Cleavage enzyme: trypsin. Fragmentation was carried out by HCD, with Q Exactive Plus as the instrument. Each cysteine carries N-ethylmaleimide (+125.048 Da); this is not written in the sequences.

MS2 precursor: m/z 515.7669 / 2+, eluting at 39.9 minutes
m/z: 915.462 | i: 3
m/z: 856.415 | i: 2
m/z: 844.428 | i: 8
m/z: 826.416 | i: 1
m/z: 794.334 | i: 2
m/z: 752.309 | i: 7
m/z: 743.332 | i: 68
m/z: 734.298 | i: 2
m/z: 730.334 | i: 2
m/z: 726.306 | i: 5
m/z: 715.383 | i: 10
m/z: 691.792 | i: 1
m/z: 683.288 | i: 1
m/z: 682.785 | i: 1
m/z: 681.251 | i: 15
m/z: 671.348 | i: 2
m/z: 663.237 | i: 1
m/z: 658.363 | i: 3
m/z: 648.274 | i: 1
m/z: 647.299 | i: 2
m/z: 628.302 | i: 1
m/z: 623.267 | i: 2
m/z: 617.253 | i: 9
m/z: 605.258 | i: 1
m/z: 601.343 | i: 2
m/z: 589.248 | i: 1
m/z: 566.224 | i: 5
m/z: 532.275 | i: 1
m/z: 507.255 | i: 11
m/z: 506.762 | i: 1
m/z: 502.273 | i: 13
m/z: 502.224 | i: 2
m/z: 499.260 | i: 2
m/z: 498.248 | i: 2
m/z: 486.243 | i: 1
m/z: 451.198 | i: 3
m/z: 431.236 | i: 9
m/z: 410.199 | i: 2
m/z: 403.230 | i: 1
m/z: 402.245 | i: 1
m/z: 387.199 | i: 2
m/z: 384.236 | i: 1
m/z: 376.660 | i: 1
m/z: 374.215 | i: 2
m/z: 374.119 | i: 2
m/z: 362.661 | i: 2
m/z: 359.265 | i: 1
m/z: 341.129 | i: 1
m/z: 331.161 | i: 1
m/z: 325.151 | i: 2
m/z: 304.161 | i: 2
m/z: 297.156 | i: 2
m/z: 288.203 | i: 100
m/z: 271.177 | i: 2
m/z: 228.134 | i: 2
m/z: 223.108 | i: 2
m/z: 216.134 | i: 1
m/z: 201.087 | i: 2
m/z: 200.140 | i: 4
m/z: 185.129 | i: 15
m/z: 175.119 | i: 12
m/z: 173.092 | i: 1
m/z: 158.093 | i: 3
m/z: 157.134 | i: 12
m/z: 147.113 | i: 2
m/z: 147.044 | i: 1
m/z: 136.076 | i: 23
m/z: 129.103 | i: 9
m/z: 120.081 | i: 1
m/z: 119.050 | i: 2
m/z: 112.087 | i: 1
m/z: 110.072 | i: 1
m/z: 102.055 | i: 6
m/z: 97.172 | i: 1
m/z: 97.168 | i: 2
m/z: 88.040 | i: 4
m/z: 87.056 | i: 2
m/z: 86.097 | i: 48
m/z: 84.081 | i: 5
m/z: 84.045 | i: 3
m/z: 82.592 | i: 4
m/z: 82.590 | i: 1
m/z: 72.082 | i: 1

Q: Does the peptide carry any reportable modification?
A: Modifications to report: none.

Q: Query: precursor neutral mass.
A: It comes to 1029.519 Da, via (m/z − 1.00728) × 2.

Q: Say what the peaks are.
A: y1 +R (175.119) | y2 +L (288.203) | y3 +D (403.230) | y4 +E (532.275) | y5 +D (647.299) | b2 +NL (228.134) | b3 +R (384.236) | b4 +D (499.260) | b5 +E (628.302) | b6 +D (743.332) | b7 +L (856.415) | y1-NH3 (158.093) | y2-NH3 (271.177) | b6-NH3 (726.306) | a1 (87.056) | a2 (200.140) | p-H2O++ (506.762) | p-NH3++ (507.255) | imm. E-H2O (84.045) | imm. L/I (86.097) | imm. D (88.040) | imm. E (102.055) | imm. R-NH3 (112.087)

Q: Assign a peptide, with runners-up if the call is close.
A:
1. NLRDEDLR - 99%

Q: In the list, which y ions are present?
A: y1, y2, y3, y4 and y5.

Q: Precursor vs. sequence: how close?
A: The theoretical value, m/z 515.7674, yields a relative error of -1.0 ppm.